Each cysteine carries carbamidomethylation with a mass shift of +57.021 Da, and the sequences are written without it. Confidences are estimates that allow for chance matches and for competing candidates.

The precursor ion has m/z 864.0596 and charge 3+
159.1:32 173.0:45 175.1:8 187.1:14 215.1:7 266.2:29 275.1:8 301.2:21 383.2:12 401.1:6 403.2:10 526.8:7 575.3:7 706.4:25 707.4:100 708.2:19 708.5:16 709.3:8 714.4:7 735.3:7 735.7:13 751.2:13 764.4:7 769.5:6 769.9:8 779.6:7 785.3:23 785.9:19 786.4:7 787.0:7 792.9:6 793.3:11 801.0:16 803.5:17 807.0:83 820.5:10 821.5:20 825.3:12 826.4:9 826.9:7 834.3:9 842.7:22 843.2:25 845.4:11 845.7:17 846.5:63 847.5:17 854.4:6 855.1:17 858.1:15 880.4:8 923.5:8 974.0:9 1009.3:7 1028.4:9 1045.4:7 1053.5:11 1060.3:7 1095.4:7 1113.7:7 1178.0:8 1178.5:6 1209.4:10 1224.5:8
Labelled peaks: 159.1 W immonium | 173.0 y2 | 187.1 a2 | 215.1 b2 | 301.2 y3 | 383.2 b3-18 | 401.1 b3 | 526.8 y10^2+ | 575.3 y5 | 707.4 y19^3+ | 769.5 y7 | 769.9 b13^2+ | 792.9 y21^3+ | 807.0 b21^3+ | 825.3 b7 | 834.3 b14^2+ | 858.1 precursor-18^3+ | 923.5 y9 | 1060.3 y19^2+ | 1095.4 y20^2+ | 1209.4 b21^2+ or a10 | 1224.5 y12
Peptide call: LTWASHEKM[Oxidation]HEGDEGPGHHHKPG
Estimated confidence: 0.98
Modifications: oxidation on M9
Elemental formula: C111H160N36O35S
Monoisotopic mass: 2589.1568 Da
Precursor error: +0.1 ppm
Matched intensity: 43%
Cleavages seen: 11 of 22
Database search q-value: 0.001
Protein's organism: Homo sapiens
Observed mass: 2589.157 Da
Order taken from the database: L1-T2, S5-E7, K8-E11, G12-D13, G15-P16, G17-H18, P22-G23

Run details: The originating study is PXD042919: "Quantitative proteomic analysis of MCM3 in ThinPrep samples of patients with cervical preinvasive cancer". Organism: Homo sapiens. Experimental condition: material: cervical cytology cells (ThinPrep liquid-based sample); method: Orbitrap Fusion Lumos, DDA. The sample was digested using trypsin. Fragment tolerance: 0.5 m/z.